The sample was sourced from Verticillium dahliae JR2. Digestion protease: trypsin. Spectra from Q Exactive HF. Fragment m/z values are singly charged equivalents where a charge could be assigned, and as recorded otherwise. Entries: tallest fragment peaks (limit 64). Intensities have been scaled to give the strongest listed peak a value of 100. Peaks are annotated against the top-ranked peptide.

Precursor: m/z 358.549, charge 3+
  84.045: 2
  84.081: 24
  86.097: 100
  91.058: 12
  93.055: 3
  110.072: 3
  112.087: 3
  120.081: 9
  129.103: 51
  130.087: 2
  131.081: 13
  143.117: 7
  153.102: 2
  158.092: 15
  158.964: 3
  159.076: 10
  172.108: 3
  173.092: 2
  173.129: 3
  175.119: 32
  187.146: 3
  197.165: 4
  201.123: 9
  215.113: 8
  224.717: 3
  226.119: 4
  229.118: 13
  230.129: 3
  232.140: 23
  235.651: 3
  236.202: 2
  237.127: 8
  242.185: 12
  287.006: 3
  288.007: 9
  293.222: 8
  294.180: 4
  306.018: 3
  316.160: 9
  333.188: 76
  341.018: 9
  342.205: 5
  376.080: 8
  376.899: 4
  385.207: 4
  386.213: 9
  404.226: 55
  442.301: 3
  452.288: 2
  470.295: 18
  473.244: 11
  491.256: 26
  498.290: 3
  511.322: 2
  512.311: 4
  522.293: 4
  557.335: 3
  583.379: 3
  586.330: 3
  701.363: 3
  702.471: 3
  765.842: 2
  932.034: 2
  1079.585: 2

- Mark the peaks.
  175.119 y1
232.140 y2
333.188 y3
404.226 y4
491.256 y5
242.185 b2
470.295 b4
235.651 b4^2
583.379 b5
158.092 y1-NH3
215.113 y2-NH3
316.160 y3-NH3
386.213 y4-H2O
473.244 y5-H2O
237.127 y5-H2O^2
586.330 y6-H2O
701.363 y7-H2O
452.288 b4-H2O
442.301 a4
131.081 internal SA-CO
159.076 internal SA
173.092 internal AT
173.129 internal LS-CO
201.123 internal LS
229.118 internal ID
84.081 imm K-NH3
86.097 imm L/I
112.087 imm R-NH3

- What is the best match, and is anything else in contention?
  - LKIDLSATGR (prob. 98%)